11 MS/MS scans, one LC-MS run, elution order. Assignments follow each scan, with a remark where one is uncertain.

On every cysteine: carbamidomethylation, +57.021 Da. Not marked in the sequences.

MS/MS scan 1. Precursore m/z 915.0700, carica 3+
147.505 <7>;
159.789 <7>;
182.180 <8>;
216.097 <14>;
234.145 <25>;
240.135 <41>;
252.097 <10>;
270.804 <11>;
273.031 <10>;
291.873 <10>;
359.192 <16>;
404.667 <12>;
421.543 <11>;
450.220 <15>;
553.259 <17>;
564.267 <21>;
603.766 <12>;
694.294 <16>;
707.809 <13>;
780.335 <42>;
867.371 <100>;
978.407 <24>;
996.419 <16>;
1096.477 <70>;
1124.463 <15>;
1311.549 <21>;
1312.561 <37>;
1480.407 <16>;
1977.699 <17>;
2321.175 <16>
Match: GSLTTEGGAQTDGQQSQTQSSENSESK selected as M+1
Confidence in the match: high
Also possible: nothing close
Monoisotopic mass: 2741.1860 Da
Backbone bonds with an ion: 7 of 26
Source protein: RNA binding protein fox-1 homolog 2 (RBFOX2, O43251)
Observed mass: 2742.188 Da (M+1 peak)
Stretches of unproven order: G1-T4, T5-Q17, T18-Q19, S21-E22, S24-E25, S26-K27
Annotation: 867.371 (y8), 1096.477 (y10), 780.335 (y7), 240.135 (b3-H2O), 234.145 (y2), 978.407 (y9-NH3), 564.267 (y5), 359.192 (b4), 450.220 (y4), 216.097 (internal QS), 603.766 (y11-H2O++)

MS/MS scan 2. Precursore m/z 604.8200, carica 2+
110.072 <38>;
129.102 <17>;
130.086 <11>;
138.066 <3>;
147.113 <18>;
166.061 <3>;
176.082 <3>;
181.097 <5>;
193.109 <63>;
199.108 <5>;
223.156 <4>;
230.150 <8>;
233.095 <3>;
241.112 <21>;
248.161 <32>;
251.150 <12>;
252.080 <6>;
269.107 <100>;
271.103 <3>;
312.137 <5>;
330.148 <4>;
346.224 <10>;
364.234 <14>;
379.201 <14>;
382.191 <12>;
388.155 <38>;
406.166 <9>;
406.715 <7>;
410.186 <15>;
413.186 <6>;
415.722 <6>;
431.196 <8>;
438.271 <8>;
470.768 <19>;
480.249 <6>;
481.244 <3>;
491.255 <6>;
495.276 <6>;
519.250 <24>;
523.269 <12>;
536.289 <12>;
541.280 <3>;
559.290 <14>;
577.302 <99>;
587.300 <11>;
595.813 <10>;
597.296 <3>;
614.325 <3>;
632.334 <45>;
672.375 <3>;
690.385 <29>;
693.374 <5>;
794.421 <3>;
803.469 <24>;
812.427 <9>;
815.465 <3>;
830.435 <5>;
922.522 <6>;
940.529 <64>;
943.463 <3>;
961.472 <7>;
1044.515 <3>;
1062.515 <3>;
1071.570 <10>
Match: HMHLIPTMTK
Confidence in the match: very high
Also possible: nothing close
Monoisotopic mass: 1207.6206 Da
Backbone bonds with an ion: 9 of 9
Source protein: Protein FAM136A (FAM136A, Q96C01)
Observed mass: 1207.625 Da
Stretches of unproven order: none
Annotation: 269.107 (b2), 577.302 (y5), 940.529 (y8), 632.334 (b5), 388.155 (b3-H2O), 110.072 (imm H), 248.161 (y2), 690.385 (y6), 519.250 (b4), 803.469 (y7), 241.112 (a2), 470.768 (y8++), 147.113 (y1), 129.102 (y1-H2O), 559.290 (y5-H2O), 364.234 (internal HLI), 379.201 (y3), 536.289 (y9++), 251.150 (internal HL), 382.191 (internal MHL), 130.086 (y1-NH3), 595.813 (p-H2O++), 1071.570 (y9), 406.166 (b3), 812.427 (b7-H2O), 230.150 (y2-H2O), 431.196 (internal PTMT), 406.715 (b7-H2O++), 961.472 (b8), 495.276 (internal MHLI), 491.255 (a4), 415.722 (b7++), 480.249 (y4), 922.522 (y8-H2O), 199.108 (internal PT), 312.137 (internal PTM-H2O), 181.097 (internal PT-H2O), 830.435 (b7), 330.148 (internal PTM), 223.156 (internal HL-CO), 672.375 (y6-H2O), 1062.515 (b9), 943.463 (b8-H2O), 614.325 (b5-H2O), 233.095 (internal TM), 1044.515 (b9-H2O), 481.244 (b8++)

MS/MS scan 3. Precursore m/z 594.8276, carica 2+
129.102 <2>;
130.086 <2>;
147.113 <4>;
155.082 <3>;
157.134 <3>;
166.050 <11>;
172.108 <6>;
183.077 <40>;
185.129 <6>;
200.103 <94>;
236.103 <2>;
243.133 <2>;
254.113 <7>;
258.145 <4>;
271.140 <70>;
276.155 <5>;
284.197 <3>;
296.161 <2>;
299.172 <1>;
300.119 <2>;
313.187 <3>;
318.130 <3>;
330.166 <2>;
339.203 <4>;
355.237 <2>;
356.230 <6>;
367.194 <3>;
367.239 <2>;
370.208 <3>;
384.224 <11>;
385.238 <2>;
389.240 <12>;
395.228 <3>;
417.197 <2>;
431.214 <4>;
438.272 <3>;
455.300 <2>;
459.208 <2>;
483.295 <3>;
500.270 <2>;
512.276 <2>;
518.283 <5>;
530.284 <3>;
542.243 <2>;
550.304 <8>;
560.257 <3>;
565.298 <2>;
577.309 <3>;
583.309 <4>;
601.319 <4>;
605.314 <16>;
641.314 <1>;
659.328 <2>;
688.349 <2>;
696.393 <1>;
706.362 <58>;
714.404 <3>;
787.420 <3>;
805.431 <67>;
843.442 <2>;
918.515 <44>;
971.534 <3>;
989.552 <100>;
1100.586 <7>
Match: AQALVTSELEK
Confidence in the match: very high
Also possible: nothing close
Monoisotopic mass: 1187.6398 Da
Backbone bonds with an ion: 9 of 10
Source protein: Protein FAM136A (FAM136A, Q96C01)
Observed mass: 1187.641 Da
Stretches of unproven order: A1-Q2
Annotation: 989.552 (y9), 200.103 (b2), 271.140 (b3), 805.431 (y7), 706.362 (y6), 918.515 (y8), 183.077 (b2-NH3), 605.314 (y5), 389.240 (y3), 384.224 (b4), 550.304 (y10-H2O++), 1100.586 (y10-NH3), 254.113 (b3-NH3), 172.108 (a2), 356.230 (a4), 185.129 (internal AL), 276.155 (y2), 518.283 (y4), 258.145 (y2-H2O), 147.113 (y1), 431.214 (internal TSEL), 318.130 (internal TSE), 284.197 (internal ALV), 157.134 (internal AL-CO), 313.187 (internal QAL), 483.295 (b5), 367.194 (b4-NH3), 971.534 (y9-H2O), 787.420 (y7-H2O), 300.119 (internal TSE-H2O), 129.102 (y1-H2O), 455.300 (a5), 330.166 (internal SEL), 688.349 (y6-H2O), 243.133 (internal EL), 500.270 (y4-H2O), 417.197 (internal VTSE), 130.086 (y1-NH3), 459.208 (internal SELE)

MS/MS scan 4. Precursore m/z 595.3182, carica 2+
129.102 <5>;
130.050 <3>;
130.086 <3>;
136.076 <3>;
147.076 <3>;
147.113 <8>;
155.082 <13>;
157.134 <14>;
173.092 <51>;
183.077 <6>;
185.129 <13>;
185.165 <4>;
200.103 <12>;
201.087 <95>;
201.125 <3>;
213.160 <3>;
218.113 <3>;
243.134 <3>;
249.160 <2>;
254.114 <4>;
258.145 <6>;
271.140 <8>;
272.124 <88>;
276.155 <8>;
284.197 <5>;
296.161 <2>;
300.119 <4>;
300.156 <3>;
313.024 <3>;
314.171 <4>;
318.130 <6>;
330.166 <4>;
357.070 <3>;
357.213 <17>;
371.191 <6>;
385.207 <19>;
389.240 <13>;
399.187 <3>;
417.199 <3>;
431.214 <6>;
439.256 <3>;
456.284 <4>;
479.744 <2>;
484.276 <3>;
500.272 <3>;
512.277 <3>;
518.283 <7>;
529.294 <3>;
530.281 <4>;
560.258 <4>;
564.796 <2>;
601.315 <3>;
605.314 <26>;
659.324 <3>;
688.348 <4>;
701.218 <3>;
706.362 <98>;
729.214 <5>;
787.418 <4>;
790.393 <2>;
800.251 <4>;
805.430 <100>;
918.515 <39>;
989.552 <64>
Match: AQ[Deamidated]ALVTSELEK
Confidence in the match: very high
Also possible: nothing close
Monoisotopic mass: 1188.6238 Da
Backbone bonds with an ion: 9 of 10
Source protein: Protein FAM136A (FAM136A, Q96C01)
Observed mass: 1188.622 Da
Stretches of unproven order: A1-Q2
Annotation: 805.430 (y7), 706.362 (y6), 201.087 (b2), 272.124 (b3), 989.552 (y9), 173.092 (a2), 918.515 (y8), 605.314 (y5), 385.207 (b4), 357.213 (a4), 157.134 (internal AL-CO), 185.129 (internal AL), 389.240 (y3), 147.113 (y1), 276.155 (y2), 518.283 (y4), 258.145 (y2-H2O), 318.130 (internal TSE), 183.077 (b2-H2O), 431.214 (internal TSEL), 129.102 (y1-H2O), 284.197 (internal ALV), 185.165 (internal LV-CO), 300.119 (internal TSE-H2O), 688.348 (y6-H2O), 314.171 (internal Q[Deamidated]AL), 456.284 (a5), 787.418 (y7-H2O), 330.166 (internal SEL), 254.114 (b3-H2O), 243.134 (internal EL), 417.199 (internal VTSE), 130.086 (y1-NH3), 500.272 (y4-H2O), 213.160 (internal LV), 484.276 (b5), 201.125 (internal VT)

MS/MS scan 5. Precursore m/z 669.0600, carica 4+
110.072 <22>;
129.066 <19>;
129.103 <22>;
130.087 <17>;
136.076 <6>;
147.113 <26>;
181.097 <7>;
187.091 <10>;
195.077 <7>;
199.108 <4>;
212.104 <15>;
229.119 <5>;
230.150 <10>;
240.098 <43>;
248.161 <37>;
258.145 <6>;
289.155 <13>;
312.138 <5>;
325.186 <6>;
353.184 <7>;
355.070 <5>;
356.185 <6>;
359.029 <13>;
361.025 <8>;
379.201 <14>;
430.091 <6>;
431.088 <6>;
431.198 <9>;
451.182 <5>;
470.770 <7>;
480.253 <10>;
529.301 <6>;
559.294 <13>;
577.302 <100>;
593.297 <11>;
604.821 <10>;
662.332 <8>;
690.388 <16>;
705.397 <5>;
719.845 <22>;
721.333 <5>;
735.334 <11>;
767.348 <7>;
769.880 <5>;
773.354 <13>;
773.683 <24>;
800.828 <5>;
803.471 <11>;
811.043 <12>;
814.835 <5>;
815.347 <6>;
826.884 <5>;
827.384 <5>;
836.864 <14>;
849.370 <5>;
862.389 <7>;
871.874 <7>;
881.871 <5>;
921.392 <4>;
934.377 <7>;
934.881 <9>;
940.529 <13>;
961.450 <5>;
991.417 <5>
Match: [Carbamyl]-Q[Deamidated]LDSCVTKCVDDHMHLIPTMTK
Confidence in the match: moderate
Also possible: [Carbamyl]-QLDSCVTKCVDDHMHLIPTMTK selected as M+1 (very low)
A deamidated peptide is hard to tell from a heavier isotope of the unmodified one.
Source protein: Protein FAM136A (FAM136A, Q96C01)
Observed mass: 2672.211 Da
Annotation, taking the likeliest candidate: 577.302 (y5), 248.161 (y2), 147.113 (y1), 129.103 (y1-H2O), 110.072 (imm H), 719.845 (y12++), 130.087 (y1-NH3), 690.388 (y6), 379.201 (y3), 940.529 (y8), 289.155 (y5++), 559.294 (y5-H2O), 803.471 (y7), 480.253 (y4), 230.150 (y2-H2O), 604.821 (y10++), 431.198 (internal PTMT), 662.332 (y11++), 181.097 (y3-H2O++), 470.770 (y8++), 258.145 (a2), 229.119 (internal LD), 199.108 (internal PT)

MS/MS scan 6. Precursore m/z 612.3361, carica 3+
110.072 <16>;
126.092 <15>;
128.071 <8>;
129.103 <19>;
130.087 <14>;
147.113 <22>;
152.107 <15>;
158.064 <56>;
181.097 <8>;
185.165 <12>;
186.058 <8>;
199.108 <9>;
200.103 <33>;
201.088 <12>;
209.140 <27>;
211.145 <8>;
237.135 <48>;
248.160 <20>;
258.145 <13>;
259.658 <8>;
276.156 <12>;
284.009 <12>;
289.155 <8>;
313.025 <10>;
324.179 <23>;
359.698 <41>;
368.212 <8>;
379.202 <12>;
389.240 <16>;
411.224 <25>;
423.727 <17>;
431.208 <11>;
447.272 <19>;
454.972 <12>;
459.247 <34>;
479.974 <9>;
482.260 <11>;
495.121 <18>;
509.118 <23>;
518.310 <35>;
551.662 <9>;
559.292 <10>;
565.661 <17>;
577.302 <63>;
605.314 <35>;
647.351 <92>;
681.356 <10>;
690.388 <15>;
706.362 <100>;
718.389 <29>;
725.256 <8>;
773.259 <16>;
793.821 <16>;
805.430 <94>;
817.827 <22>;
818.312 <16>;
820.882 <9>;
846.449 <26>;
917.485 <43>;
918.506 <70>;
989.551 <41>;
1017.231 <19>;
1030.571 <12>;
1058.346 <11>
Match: HVPLAQ[Deamidated]AQALVTSELEK
Confidence in the match: very high
Also possible: nothing close
Monoisotopic mass: 1833.9836 Da
Backbone bonds with an ion: 13 of 16
Source protein: Protein FAM136A (FAM136A, Q96C01)
Observed mass: 1833.986 Da
Stretches of unproven order: H1-V2, P3-L4, S13-E14
Annotation: 706.362 (y6), 805.430 (y7), 647.351 (b6), 918.506 (y8), 237.135 (b2), 917.485 (b9), 989.551 (y9), 359.698 (b7++), 605.314 (y5), 518.310 (b5), 459.247 (b9++), 200.103 (internal AQ), 718.389 (b7), 209.140 (a2), 846.449 (b8), 411.224 (internal PLAQ[Deamidated]), 324.179 (b6++), 147.113 (y1), 129.103 (y1-H2O), 447.272 (b4), 423.727 (b8++), 389.240 (y3), 110.072 (imm H), 130.087 (y1-NH3), 258.145 (y2-H2O), 276.156 (y2), 1030.571 (b10), 201.088 (internal AQ[Deamidated]), 482.260 (internal PLAQ[Deamidated]A), 259.658 (b5++), 211.145 (internal PL)

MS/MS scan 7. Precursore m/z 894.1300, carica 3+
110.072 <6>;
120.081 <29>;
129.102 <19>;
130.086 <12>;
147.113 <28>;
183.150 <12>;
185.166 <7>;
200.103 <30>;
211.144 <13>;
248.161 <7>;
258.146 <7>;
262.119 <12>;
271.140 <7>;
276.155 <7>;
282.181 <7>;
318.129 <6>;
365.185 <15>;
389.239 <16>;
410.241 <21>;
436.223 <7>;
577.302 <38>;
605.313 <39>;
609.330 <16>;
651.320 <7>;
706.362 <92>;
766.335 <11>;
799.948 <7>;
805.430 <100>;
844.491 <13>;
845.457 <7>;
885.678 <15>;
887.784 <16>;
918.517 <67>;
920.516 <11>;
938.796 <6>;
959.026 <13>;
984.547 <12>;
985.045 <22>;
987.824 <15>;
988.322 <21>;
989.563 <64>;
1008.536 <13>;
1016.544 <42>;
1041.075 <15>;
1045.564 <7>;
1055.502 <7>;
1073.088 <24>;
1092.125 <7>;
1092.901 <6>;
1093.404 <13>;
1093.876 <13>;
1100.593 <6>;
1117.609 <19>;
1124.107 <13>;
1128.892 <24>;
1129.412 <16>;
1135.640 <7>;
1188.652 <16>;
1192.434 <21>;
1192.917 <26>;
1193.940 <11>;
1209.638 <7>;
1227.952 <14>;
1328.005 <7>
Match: QCIERCHVPLAQAQALVTSELEK
Confidence in the match: high
Also possible: nothing close
Monoisotopic mass: 2679.3473 Da
Backbone bonds with an ion: 9 of 22
Source protein: Protein FAM136A (FAM136A, Q96C01)
Observed mass: 2679.368 Da
Stretches of unproven order: Q1-Q12, Q14-A15, S19-E20
Annotation: 805.430 (y7), 706.362 (y6), 918.517 (y8), 605.313 (y5), 200.103 (internal AQ), 147.113 (y1), 410.241 (internal PLAQ), 129.102 (y1-H2O), 1117.609 (y10), 389.239 (y3), 1188.652 (y11), 211.144 (internal PL), 130.086 (y1-NH3), 183.150 (internal PL-CO), 282.181 (internal PLA), 258.146 (y2-H2O), 271.140 (internal AQA), 276.155 (y2), 110.072 (imm H), 318.129 (internal TSE), 1100.593 (y10-NH3)

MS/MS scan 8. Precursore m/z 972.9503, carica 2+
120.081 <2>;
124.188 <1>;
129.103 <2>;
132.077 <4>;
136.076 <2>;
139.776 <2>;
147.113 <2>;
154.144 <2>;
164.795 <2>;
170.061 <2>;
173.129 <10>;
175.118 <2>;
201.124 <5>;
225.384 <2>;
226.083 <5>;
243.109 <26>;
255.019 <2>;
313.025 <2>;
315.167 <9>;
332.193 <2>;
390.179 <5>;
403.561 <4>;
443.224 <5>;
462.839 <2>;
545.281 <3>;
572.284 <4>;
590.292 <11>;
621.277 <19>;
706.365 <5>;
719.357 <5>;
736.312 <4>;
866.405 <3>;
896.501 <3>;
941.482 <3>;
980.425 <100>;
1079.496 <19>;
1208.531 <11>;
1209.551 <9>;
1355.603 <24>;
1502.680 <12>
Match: SINQFFEVPFDSNMNR
Confidence in the match: very high
Also possible: nothing close
Monoisotopic mass: 1943.8836 Da
Backbone bonds with an ion: 10 of 15
Source protein: Protoheme IX farnesyltransferase, mitochondrial (COX10, Q12887)
Observed mass: 1943.886 Da
Stretches of unproven order: S1-I2, P9-F10, S12-N15
Annotation: 980.425 (y8), 243.109 (internal NQ), 1355.603 (y11), 621.277 (y5), 1079.496 (y9), 1502.680 (y12), 1208.531 (y10), 590.292 (b5), 173.129 (a2), 315.167 (b3), 719.357 (b6-H2O), 201.124 (b2), 443.224 (b4), 390.179 (internal NQF), 572.284 (b5-H2O), 736.312 (y6), 866.405 (b7), 175.118 (y1), 120.081 (imm F)

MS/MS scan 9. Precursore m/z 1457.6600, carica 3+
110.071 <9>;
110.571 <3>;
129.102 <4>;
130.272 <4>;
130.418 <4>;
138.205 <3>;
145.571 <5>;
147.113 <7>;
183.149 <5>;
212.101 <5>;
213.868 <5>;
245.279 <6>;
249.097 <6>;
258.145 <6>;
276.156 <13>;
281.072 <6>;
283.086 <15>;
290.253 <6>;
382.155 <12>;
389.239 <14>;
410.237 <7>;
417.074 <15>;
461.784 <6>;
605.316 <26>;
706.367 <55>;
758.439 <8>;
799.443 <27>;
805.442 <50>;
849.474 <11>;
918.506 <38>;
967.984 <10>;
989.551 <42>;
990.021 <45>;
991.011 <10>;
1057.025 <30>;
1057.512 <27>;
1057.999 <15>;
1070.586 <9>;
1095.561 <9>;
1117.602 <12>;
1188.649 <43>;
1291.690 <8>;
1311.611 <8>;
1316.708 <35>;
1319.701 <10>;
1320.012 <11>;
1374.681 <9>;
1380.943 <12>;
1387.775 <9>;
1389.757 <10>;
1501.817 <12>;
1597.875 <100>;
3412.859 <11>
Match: [Carbamyl]-SCCEDSQASMKQVHQCIERCHVPLAQAQALVTSELEK
Confidence in the match: high
Also possible: nothing close
Monoisotopic mass: 4369.9970 Da
Backbone bonds with an ion: 12 of 36
Source protein: Protein FAM136A (FAM136A, Q96C01)
Observed mass: 4369.958 Da
Stretches of unproven order: S1-V22, P23-A25, S33-E34
Annotation: 1597.875 (y15), 706.367 (y6), 805.442 (y7), 1188.649 (y11), 989.551 (y9), 918.506 (y8), 1316.708 (y12), 799.443 (y15++), 605.316 (y5), 389.239 (y3), 276.156 (y2), 1117.602 (y10), 110.071 (imm H), 410.237 (internal PLAQ), 147.113 (y1), 258.145 (y2-H2O), 129.102 (y1-H2O)

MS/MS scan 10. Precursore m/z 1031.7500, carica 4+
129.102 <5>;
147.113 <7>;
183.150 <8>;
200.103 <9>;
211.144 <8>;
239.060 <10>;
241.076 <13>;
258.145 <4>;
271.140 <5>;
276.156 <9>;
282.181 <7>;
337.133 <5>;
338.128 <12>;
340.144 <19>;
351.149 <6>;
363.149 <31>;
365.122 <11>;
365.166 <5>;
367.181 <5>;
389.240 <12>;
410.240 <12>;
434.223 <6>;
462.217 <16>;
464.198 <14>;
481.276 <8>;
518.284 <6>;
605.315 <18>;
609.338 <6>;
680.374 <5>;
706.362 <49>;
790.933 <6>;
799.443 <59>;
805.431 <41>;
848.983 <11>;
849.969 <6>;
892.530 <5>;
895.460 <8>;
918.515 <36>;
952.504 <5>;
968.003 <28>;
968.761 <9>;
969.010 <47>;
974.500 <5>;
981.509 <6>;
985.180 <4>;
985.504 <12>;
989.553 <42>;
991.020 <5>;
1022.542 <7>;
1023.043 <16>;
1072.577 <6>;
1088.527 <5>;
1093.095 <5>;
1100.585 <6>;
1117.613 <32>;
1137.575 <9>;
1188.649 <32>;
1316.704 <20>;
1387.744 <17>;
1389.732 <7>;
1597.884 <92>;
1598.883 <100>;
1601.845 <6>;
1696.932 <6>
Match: [Carbamyl]-CEDSQASMKQVHQCIERCHVPLAQAQALVTSELEK
Confidence in the match: high
Also possible: nothing close
Monoisotopic mass: 4122.9344 Da
Backbone bonds with an ion: 15 of 34
Source protein: Protein FAM136A (FAM136A, Q96C01)
Observed mass: 4122.971 Da
Stretches of unproven order: C1-H19, P21-L22
Annotation: 1598.883 (y15 M+1), 1597.884 (y15), 799.443 (y15++), 706.362 (y6), 989.553 (y9), 805.431 (y7), 918.515 (y8), 1117.613 (y10), 1188.649 (y11), 1316.704 (y12), 605.315 (y5), 1387.744 (y13), 389.240 (y3), 410.240 (internal PLAQ), 848.983 (y16++), 276.156 (y2), 200.103 (internal QA), 183.150 (internal PL-CO), 481.276 (internal PLAQA), 211.144 (internal PL), 282.181 (internal PLA), 147.113 (y1), 518.284 (y4), 609.338 (internal PLAQAQ), 790.933 (y15-NH3++), 1100.585 (y10-NH3), 129.102 (y1-H2O), 271.140 (internal AQA), 258.145 (y2-H2O)

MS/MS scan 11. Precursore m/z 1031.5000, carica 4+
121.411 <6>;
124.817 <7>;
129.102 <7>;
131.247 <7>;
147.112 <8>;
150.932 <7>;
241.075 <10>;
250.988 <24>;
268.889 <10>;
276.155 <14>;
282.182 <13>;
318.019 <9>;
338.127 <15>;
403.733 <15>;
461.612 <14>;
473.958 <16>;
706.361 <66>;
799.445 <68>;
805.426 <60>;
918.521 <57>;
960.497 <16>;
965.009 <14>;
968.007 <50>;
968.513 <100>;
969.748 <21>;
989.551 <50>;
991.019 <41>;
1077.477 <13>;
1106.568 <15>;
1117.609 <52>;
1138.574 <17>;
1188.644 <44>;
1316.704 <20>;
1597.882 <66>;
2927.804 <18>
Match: [Acetyl]-CEDSQASMKQVHQCIERCHVPLAQAQALVTSELEK
Confidence in the match: high
Also possible: nothing close
Monoisotopic mass: 4121.9391 Da
Backbone bonds with an ion: 10 of 34
Source protein: Protein FAM136A (FAM136A, Q96C01)
Observed mass: 4121.971 Da
Stretches of unproven order: C1-V20, P21-A23, T30-L33
Annotation: 799.445 (y15++), 1597.882 (y15), 706.361 (y6), 805.426 (y7), 918.521 (y8), 1117.609 (y10), 989.551 (y9), 1188.644 (y11), 1316.704 (y12), 276.155 (y2), 282.182 (internal PLA), 147.112 (y1), 129.102 (y1-H2O)

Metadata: Sample: Homo sapiens. Fragmentation method: HCD.